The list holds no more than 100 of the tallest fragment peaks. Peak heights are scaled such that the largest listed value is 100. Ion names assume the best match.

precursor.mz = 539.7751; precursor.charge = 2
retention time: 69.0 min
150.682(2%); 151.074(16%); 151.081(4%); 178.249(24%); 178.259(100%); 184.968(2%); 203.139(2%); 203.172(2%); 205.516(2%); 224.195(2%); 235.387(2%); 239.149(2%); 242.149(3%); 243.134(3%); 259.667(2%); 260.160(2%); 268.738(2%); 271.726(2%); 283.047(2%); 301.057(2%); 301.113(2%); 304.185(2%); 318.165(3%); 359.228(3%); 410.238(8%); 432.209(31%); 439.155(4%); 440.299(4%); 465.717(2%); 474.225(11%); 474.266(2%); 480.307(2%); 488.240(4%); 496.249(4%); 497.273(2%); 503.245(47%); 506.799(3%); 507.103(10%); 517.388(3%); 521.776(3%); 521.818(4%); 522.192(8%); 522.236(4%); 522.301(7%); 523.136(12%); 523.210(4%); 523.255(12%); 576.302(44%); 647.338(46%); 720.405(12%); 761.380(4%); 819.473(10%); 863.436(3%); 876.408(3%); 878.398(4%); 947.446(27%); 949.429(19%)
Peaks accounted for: 203.139 y2, 318.165 y3, 432.209 y4, 503.245 y5, 576.302 b5, 647.338 b6, 761.380 b7, 876.408 b8, 947.446 b9, 301.113 AND internal
Likeliest peptide: FISDIANDAL
Certainty: 99%
Mods: none
Precursor error: +1.3 ppm
Intensity explained: 38%
Species: Homo sapiens
Precursor neutral mass: 1077.536 Da
Residues the ladder does not order: F1-I5

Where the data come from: The specimen is from Homo sapiens. The sample: material: brain tumor tissue; clinical group: medulloblastoma; extract: HLA class I immunoprecipitation (W6/32). The peptides were analyzed without enzymatic digestion. MS/MS on Orbitrap Fusion Lumos, fragmentation by CID.